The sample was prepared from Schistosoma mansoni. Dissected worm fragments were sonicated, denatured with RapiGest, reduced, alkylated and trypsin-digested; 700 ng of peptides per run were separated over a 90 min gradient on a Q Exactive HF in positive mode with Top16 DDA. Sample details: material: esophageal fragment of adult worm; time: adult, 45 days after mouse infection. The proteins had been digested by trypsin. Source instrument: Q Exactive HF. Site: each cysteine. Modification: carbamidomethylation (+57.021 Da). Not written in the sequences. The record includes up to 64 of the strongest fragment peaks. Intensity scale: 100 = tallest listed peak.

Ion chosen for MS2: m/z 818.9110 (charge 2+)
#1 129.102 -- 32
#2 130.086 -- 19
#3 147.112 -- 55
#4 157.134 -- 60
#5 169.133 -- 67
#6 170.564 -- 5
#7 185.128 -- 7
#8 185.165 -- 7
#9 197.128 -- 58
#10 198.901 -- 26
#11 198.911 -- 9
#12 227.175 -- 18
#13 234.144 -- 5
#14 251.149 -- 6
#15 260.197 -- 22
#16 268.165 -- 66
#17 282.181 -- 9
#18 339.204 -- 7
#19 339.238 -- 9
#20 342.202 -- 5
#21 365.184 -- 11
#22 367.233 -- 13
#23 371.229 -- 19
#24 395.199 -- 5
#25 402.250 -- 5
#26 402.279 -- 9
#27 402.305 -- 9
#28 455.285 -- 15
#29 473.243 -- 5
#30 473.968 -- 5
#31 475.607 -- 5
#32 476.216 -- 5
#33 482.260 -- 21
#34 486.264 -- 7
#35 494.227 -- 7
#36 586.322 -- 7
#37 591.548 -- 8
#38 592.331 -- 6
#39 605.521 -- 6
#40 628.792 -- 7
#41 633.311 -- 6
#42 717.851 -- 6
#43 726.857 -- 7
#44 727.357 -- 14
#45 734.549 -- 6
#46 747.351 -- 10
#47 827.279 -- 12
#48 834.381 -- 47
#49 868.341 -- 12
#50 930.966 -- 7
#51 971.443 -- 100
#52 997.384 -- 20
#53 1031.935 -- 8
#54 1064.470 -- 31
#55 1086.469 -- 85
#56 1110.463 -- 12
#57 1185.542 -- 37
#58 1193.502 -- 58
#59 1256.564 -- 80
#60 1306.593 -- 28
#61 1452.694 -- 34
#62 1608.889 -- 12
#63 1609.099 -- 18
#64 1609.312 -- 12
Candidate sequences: {"AIPVAVDHSNEDEIK": 0.99}
Calculated monoisotopic mass: 1635.8104 Da; Bonds covered: 11 of 14; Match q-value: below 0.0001; Protein: Dehydrogenase/reductase SDR family member 1 (A0A5K4F1L1); Taxon: Schistosoma mansoni; Order not fixed by the main ion series: A1-I2, E11-E13
Explained peaks:
#1 129.102 -- 32 [y1-H2O]
#2 130.086 -- 19 [y1-NH3]
#3 147.112 -- 55 [y1]
#4 157.134 -- 60 [a2]
#5 169.133 -- 67 [PV-CO internal]
#6 170.564 -- 5 [?]
#7 185.128 -- 7 [b2]
#8 185.165 -- 7 [?]
#9 197.128 -- 58 [PV internal]
#10 198.901 -- 26 [?]
#11 198.911 -- 9 [?]
#12 227.175 -- 18 [?]
#13 234.144 -- 5 [?]
#14 251.149 -- 6 [?]
#15 260.197 -- 22 [y2]
#16 268.165 -- 66 [PVA internal]
#17 282.181 -- 9 [b3]
#18 339.204 -- 7 [?]
#19 339.238 -- 9 [?]
#20 342.202 -- 5 [?]
#21 365.184 -- 11 [?]
#22 367.233 -- 13 [PVAV internal]
#23 371.229 -- 19 [y3-H2O]
#24 395.199 -- 5 [?]
#25 402.250 -- 5 [?]
#26 402.279 -- 9 [?]
#27 402.305 -- 9 [?]
#28 455.285 -- 15 [?]
#29 473.243 -- 5 [?]
#30 473.968 -- 5 [?]
#31 475.607 -- 5 [?]
#32 476.216 -- 5 [?]
#33 482.260 -- 21 [PVAVD internal]
#34 486.264 -- 7 [?]
#35 494.227 -- 7 [?]
#36 586.322 -- 7 [?]
#37 591.548 -- 8 [?]
#38 592.331 -- 6 [?]
#39 605.521 -- 6 [?]
#40 628.792 -- 7 [y11 2+]
#41 633.311 -- 6 [y5]
#42 717.851 -- 6 [y13-H2O 2+]
#43 726.857 -- 7 [y13 2+]
#44 727.357 -- 14 [?]
#45 734.549 -- 6 [?]
#46 747.351 -- 10 [y6]
#47 827.279 -- 12 [?]
#48 834.381 -- 47 [y7]
#49 868.341 -- 12 [?]
#50 930.966 -- 7 [?]
#51 971.443 -- 100 [y8]
#52 997.384 -- 20 [?]
#53 1031.935 -- 8 [?]
#54 1064.470 -- 31 [?]
#55 1086.469 -- 85 [y9]
#56 1110.463 -- 12 [?]
#57 1185.542 -- 37 [y10]
#58 1193.502 -- 58 [?]
#59 1256.564 -- 80 [y11]
#60 1306.593 -- 28 [?]
#61 1452.694 -- 34 [y13]
#62 1608.889 -- 12 [?]
#63 1609.099 -- 18 [?]
#64 1609.312 -- 12 [?]